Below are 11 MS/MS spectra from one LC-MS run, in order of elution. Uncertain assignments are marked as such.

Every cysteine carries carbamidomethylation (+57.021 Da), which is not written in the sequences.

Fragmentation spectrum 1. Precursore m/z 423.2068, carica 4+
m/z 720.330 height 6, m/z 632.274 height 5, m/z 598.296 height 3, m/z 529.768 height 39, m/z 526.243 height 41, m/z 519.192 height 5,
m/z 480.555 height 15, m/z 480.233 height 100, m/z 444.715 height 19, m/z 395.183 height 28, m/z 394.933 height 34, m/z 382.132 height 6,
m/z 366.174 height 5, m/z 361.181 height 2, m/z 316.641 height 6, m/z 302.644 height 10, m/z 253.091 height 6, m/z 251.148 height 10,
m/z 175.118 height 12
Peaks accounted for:
- y1 +R, 175.118
- y3 +GE, 361.181
- y8^2+, 444.715
- y9^2+ +A, 480.233
- y10^2+ +V, 529.768
- y11^2+ +H, 598.296
- y13^2+ +DE, 720.330
- y13^3+, 480.555
- y14^3+ +H, 526.243
- y14^4+, 394.933
- b2 +LH, 251.148
- b3 +D, 366.174
- b5 +EH, 632.274
- b5^2+, 316.641
- int(HD), 253.091
- int(HDE), 382.132
- int(HDEH), 519.192
- y14^4+ M+1, 395.183
Proposed peptide: LHDEHVANGRAEGER 99%
Chemical formula: C68H108N26O25

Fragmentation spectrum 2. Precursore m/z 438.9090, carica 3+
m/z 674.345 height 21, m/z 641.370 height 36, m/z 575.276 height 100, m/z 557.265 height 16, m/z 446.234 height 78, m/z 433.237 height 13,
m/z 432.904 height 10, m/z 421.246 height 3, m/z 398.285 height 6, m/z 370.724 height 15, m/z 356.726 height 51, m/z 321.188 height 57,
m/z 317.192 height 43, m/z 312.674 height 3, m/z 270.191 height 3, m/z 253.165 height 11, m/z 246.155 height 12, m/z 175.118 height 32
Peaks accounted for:
- y1 +R, 175.118
- y2 +A, 246.155
- y3 +A, 317.192
- y4 +E, 446.234
- y5 +E, 575.276
- y6 +V, 674.345
- b2 +IR, 270.191
- b3 +K, 398.285
- b5 +QD, 641.370
- b5^2+, 321.188
- b6^2+ +V, 370.724
- y5-18, 557.265
- b2-17, 253.165
- b5-17^2+, 312.674
- parent-18^3+, 432.904
- parent-18^3+ M+1, 433.237
Proposed peptide: IRKQDVEEAAR 99%
Chemical formula: C54H95N19O19

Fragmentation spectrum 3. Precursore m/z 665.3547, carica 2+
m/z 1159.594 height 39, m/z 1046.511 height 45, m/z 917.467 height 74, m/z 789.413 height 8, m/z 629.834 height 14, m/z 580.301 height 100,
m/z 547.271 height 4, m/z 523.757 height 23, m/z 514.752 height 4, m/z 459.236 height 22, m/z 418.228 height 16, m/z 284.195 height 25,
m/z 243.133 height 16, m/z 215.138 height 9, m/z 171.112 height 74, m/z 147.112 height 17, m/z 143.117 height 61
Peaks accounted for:
- y1 +K, 147.112
- y4 +AAE, 418.228
- y5 +E, 547.271
- y7 +NK, 789.413
- y9 +GA, 917.467
- y9^2+, 459.236
- y10 +E, 1046.511
- y10^2+, 523.757
- y11 +L, 1159.594
- y11^2+, 580.301
- y12^2+ +V, 629.834
- b2 +AV, 171.112
- b3 +L, 284.195
- y10-18^2+, 514.752
- a2, 143.117
- int(LE-28), 215.138
- int(LE), 243.133
Proposed peptide: AVLEGANKEAAEK 99%
Chemical formula: C56H96N16O21

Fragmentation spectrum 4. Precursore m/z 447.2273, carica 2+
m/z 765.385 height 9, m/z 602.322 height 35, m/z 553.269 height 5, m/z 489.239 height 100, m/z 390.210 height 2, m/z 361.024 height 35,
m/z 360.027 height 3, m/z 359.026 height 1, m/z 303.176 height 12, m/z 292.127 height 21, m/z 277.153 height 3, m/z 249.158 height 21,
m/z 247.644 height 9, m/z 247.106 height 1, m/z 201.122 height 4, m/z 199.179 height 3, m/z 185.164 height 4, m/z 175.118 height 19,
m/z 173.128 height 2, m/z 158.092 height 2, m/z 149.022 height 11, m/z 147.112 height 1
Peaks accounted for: no assignments
Proposed peptide: no peptide assigned

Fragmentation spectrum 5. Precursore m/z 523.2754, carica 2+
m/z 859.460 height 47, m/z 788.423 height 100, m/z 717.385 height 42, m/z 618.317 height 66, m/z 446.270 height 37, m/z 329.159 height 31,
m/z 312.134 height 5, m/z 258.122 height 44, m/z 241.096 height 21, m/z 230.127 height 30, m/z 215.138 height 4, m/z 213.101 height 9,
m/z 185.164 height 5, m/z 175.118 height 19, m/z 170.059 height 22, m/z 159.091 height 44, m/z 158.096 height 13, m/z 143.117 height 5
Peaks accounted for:
- y1 +R, 175.118
- y4 +SLA, 446.270
- y6 +GD, 618.317
- y7 +V, 717.385
- y8 +A, 788.423
- y9 +A, 859.460
- b2 +WA, 258.122
- b3 +A, 329.159
- a2, 230.127
- imm. W, 159.091
Proposed peptide: WAAVGDSLAR 99%
Chemical formula: C46H72N14O14

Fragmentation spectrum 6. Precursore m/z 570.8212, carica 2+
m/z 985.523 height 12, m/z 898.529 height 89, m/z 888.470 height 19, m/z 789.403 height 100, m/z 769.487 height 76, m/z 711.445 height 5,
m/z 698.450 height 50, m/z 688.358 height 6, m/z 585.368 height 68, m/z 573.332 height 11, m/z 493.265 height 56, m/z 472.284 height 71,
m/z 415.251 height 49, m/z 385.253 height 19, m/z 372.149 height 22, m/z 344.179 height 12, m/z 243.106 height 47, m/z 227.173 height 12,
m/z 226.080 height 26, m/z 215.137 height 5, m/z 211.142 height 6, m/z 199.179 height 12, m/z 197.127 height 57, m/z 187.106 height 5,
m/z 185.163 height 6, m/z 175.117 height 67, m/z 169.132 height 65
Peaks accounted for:
- y1 +R, 175.117
- y3 +PL, 385.253
- y4 +S, 472.284
- y5 +L, 585.368
- y6 +L, 698.450
- y7 +A, 769.487
- y8 +E, 898.529
- b2 +NQ, 243.106
- b3 +E, 372.149
- b2-17, 226.080
- int(LL-28), 199.179
- int(PL), 211.142
- int(LL), 227.173
Proposed peptide: NQEALLSPLR 99%
Chemical formula: C49H85N15O16

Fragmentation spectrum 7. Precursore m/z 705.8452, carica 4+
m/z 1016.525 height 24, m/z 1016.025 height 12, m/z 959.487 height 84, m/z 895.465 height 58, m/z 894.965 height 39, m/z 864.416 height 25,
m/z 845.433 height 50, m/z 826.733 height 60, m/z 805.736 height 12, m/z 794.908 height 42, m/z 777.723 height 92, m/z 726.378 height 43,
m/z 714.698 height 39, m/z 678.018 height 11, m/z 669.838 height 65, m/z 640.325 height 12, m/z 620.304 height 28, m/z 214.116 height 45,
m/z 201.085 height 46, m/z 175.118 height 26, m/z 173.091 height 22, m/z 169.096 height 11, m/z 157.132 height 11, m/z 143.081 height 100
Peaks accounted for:
- y1 +R, 175.118
- y11^2+, 620.304
- y12^2+ +V, 669.838
- y13^2+ +L, 726.378
- y14^2+ +H, 794.908
- y15^2+ +T, 845.433
- y16^2+ +V, 894.965
- y21^3+, 777.723
- y22^3+ +M[Oxidation], 826.733
- b2 +AA, 143.081
- b3 +A, 214.116
- int(TA), 173.091
- int(AE), 201.085
- y16^2+ M+1, 895.465
Proposed peptide: AAAEM[Oxidation]GEQLDVTHLVTFTQSGDTARR 90%
Chemical formula: C117H190N36O43S

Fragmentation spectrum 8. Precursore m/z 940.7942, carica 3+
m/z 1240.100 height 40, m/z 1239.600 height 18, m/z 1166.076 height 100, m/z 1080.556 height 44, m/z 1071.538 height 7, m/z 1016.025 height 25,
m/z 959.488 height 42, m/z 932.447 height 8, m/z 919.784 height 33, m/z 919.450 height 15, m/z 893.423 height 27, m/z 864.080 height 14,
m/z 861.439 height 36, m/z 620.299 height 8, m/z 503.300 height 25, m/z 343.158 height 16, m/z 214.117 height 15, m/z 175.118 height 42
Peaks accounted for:
- y1 +R, 175.118
- y4 +TAR, 503.300
- y11, 1239.600
- y11^2+, 620.299
- y21^2+, 1166.076
- y24^3+ +AEM[Oxidation], 893.423
- b3 +AAA, 214.117
- b4 +E, 343.158
- parent-64^3+, 919.450
- parent-64^3+ M+1, 919.784
Proposed peptide: AAAEM[Oxidation]GEQLDVTHLVTFTQSGDTARR 60%; else other 40%

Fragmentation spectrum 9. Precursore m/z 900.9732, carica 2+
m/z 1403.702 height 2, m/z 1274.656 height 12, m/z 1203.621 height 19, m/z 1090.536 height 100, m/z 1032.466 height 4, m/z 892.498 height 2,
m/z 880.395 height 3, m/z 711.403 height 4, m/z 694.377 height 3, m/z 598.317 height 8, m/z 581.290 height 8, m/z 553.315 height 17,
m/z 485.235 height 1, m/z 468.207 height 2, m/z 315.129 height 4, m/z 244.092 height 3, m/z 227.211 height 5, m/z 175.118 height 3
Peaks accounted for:
- y1 +R, 175.118
- y8, 880.395
- y10 +PI, 1090.536
- y11 +L, 1203.621
- y12 +A, 1274.656
- y13 +E, 1403.702
- b6, 598.317
- b7 +L, 711.403
- b6-17, 581.290
- b7-17, 694.377
- int(NE), 244.092
- int(NEA), 315.129
Proposed peptide: LGLNEALPISEEATTSR 90%
Chemical formula: C76H129N21O29

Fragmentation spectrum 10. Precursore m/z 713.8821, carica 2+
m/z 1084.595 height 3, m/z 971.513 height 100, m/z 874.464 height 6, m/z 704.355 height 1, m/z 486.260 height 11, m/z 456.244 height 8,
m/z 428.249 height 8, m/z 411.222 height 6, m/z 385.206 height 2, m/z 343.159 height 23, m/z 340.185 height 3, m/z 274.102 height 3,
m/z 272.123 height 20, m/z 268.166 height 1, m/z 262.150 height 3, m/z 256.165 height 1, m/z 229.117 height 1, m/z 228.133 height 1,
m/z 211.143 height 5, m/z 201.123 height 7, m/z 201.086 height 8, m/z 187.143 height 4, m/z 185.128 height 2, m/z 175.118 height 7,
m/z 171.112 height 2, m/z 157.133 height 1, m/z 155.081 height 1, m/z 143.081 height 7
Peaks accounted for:
- y1 +R, 175.118
- y2 +S, 262.150
- y6, 704.355
- y8 +GL, 874.464
- y9 +P, 971.513
- y9^2+, 486.260
- y10 +L, 1084.595
- b2 +AA, 143.081
- b3 +E, 272.123
- b4 +A, 343.159
- b5 +L, 456.244
- a5, 428.249
- int(PG), 155.081
- int(AL-28), 157.133
- int(GL), 171.112
- int(AL), 185.128
- int(AE), 201.086
- int(LP), 211.143
- int(LPG), 268.166
- int(AEAL), 385.206
- int(EALP), 411.222
Proposed peptide: AAEALPGLAELESR 99%
Chemical formula: C61H103N17O22

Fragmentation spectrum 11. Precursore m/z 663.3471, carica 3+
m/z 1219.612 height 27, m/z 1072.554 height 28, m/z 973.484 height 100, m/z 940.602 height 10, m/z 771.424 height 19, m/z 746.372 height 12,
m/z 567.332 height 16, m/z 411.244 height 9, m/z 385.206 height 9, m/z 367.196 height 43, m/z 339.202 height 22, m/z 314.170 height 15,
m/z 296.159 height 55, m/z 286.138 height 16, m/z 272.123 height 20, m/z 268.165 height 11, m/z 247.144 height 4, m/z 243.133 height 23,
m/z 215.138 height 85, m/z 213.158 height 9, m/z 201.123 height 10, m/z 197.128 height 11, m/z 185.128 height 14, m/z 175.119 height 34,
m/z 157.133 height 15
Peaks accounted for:
- y1 +R, 175.119
- y3 +VH, 411.244
- y5 +GV, 567.332
- y7 +GF, 771.424
- y9 +SD, 973.484
- y10 +V, 1072.554
- y11 +F, 1219.612
- b2 +EL, 243.133
- b3 +A, 314.170
- b4 +A, 385.206
- y4-17^2+, 247.144
- b3-18, 296.159
- b4-18, 367.196
- a2, 215.138
- int(LA-28), 157.133
- int(LA), 185.128
- int(GDV), 272.123
- int(LGD), 286.138
Proposed peptide: ELAALGDVFVSDGFGVVHR 99%
Chemical formula: C90H138N24O27

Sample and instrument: Proteolysis: trypsin. MS/MS acquired on Q Exactive.